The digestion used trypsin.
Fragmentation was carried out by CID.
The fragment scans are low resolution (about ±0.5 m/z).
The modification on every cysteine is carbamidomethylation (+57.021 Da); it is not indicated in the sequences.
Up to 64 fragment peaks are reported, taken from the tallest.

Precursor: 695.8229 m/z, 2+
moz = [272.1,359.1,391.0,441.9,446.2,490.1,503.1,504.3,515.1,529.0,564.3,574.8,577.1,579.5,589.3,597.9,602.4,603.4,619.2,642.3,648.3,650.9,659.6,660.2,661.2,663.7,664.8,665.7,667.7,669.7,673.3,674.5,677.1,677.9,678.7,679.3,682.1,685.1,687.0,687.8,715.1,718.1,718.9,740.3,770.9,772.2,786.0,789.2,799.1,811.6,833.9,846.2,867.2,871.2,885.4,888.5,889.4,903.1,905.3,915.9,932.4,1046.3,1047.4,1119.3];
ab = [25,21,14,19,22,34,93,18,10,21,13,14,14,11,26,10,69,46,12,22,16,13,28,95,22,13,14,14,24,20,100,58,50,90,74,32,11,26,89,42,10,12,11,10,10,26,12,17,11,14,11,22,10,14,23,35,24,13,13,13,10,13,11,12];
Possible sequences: {"DAGTNCVAVGSSPR": "firm"}
Molecular formula: C54H91N19O22S
Explained intensity: 36%
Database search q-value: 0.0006
Precursor neutral mass: 1389.631 Da
Order taken from the database: D1-T4, P13-R14
Assigned peaks: 272.1: y2; 359.1: y3; 446.2: y4; 503.1: y5; 504.3: y5 13C; 602.4: y6; 619.2: b6; 673.3: y7; 687.0: parent-H2O 2+; 718.1: b7; 772.2: b8-NH3 or y8; 789.2: b8; 871.2: b9-NH3; 888.5: b9; 889.4: b9 13C; 932.4: y9; 1046.3: y10; 1119.3: b12